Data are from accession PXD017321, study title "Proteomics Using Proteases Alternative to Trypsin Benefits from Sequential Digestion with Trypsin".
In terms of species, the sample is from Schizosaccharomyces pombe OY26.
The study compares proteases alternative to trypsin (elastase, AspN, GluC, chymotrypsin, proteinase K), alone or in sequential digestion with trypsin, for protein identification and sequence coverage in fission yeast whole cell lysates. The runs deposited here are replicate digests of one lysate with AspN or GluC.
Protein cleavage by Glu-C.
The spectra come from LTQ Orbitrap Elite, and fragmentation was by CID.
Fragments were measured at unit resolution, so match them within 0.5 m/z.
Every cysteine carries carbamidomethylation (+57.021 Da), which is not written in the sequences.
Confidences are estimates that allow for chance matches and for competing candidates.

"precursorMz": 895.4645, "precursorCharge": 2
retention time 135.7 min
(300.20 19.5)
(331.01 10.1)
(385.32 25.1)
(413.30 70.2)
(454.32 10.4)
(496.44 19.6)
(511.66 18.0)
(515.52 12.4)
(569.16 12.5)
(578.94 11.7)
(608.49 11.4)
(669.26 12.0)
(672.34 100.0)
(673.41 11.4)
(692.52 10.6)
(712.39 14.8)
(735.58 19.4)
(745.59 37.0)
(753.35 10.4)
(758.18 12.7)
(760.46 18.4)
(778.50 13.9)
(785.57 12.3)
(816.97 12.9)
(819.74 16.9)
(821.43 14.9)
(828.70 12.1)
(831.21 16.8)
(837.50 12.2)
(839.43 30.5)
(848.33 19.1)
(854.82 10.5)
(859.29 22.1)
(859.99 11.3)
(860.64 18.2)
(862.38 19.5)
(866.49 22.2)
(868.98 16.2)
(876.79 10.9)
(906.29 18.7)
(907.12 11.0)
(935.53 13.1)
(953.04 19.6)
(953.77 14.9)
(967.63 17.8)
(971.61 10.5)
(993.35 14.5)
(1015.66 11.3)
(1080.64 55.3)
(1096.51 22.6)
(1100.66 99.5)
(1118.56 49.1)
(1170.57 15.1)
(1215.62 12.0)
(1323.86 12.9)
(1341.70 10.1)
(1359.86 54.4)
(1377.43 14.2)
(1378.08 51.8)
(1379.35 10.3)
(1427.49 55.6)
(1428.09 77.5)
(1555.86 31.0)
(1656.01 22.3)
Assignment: (ac)-SGLLPSLSSSFPLVQSE
ID confidence: 99%
Next best: n/a
Modifications: acetylation on the N-terminus
Precursor error: -0.1 ppm
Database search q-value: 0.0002
Protein match: Multifunctional protein ura1 (ura1, Q09794)
Position in protein: 2-18
Neutral mass: 1788.914 Da
Labelled peaks:
| m/z | ion |
|---|---|
| 672.34 | y6 |
| 906.29 | y8 |
| 993.35 | y9 |
| 1080.64 | y10 |
| 1378.08 | y13 |
| 300.20 | b3 |
| 413.30 | b4 |
| 971.61 | b10 |
| 1118.56 | b11 |
| 1215.62 | b12 |
| 1428.09 | b14 |
| 1555.86 | b15 |
| 692.52 | b7-H2O |
| 866.49 | b9-H2O |
| 1100.66 | b11-H2O |
| 385.32 | a4 |
| 673.41 | y6 13C |
| 907.12 | y8 13C |